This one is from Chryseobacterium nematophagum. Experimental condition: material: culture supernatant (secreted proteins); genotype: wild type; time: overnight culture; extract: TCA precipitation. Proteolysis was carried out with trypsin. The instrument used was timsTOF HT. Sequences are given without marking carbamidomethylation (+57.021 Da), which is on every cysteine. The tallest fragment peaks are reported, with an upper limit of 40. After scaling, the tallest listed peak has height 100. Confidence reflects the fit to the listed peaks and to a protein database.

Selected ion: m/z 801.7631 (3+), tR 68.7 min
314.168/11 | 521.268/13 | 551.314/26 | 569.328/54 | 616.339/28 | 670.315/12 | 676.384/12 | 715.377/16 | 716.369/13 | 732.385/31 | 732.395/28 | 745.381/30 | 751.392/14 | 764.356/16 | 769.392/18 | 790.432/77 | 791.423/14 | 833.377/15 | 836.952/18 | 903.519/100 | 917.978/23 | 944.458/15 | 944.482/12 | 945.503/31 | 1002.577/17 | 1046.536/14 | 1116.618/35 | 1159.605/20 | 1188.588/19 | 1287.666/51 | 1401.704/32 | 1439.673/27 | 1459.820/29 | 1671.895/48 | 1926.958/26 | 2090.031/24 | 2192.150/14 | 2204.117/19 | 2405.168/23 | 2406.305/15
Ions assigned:
676.38 y6
790.43 y7 +N
903.52 y8 +I
1002.58 y9 +V
1116.62 y10 +N
1459.82 y13 +PFV
1671.90 y15 +PN[+0.9840]
917.98 y16++ +Y
569.33 b5
732.40 b6 +Y
944.48 b8 +PN[+0.9840]
1188.59 b10 +PF
1287.67 b11 +V
1401.70 b12 +N
551.31 b5-H2O
715.38 b6-NH3
670.32 internal-PN[+0.9840]PFVN
Proposed peptide: EVINLYPN[+0.9840]PFVNVINITDISK
Confidence: 90%
Not ruled out: none found
Modified residues: deamidation on N8 | Formula: C111H175N25O34 | Monoisotopic mass: 2402.2733 Da | Precursor error: -2.4 ppm | Matched intensity: 57% | Protein's organism: Chryseobacterium nematophagum | Precursor neutral mass: 2402.267 Da | Order not fixed by the main ion series: E1-L5, P7-N8, P9-F10, I16-K21